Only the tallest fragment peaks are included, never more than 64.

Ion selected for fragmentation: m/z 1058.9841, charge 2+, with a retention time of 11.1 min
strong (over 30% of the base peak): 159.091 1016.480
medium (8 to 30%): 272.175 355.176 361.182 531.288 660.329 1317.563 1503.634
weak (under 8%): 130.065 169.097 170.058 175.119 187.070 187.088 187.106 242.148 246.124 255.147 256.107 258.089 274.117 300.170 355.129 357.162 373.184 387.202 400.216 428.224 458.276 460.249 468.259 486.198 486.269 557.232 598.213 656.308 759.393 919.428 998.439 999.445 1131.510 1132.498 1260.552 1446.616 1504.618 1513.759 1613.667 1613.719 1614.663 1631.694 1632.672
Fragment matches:
159.091 → imm(W)
169.097 → b2-H2O+
175.119 → y1+
187.070 → internal-GE
187.106 → b2+
242.148 → internal-IQ
246.124 → internal-SW-CO
256.107 → internal-SW-H2O
258.089 → internal-PC[+57.0215]
272.175 → internal-WI-CO
274.117 → internal-SW
300.170 → internal-WI
355.176 → b3-H2O+
361.182 → y3+
373.184 → b3+
387.202 → internal-SWI
458.276 → a4+
460.249 → y4+
468.259 → b4-H2O+
486.198 → internal-PC[+57.0215]VE
486.269 → b4+
531.288 → y5+
656.308 → internal-PC[+57.0215]VEAV
660.329 → y6+
759.393 → y7+
919.428 → y8+
999.445 → y9-NH3+
1016.480 → y9+
1131.510 → y10+
1260.552 → y11+
1317.563 → y12+
1446.616 → y13+
1503.634 → y14+
1614.663 → y15-NH3+
1631.694 → y15+
Suggested sequence: VSWIQGEGEDPC[+57.0215]VEAVGER (prob. 0.99)
Formula: C89H137N25O33S
Calculated monoisotopic mass: 2115.9531 Da
Bond coverage: 16 of 18
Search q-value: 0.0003
Order not fixed by the main ion series: V1-S2, G17-E18

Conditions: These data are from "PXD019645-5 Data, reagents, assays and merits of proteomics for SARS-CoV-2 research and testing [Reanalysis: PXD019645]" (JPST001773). Proteolytic enzyme: trypsin. The peptides were measured on Orbitrap Fusion Lumos.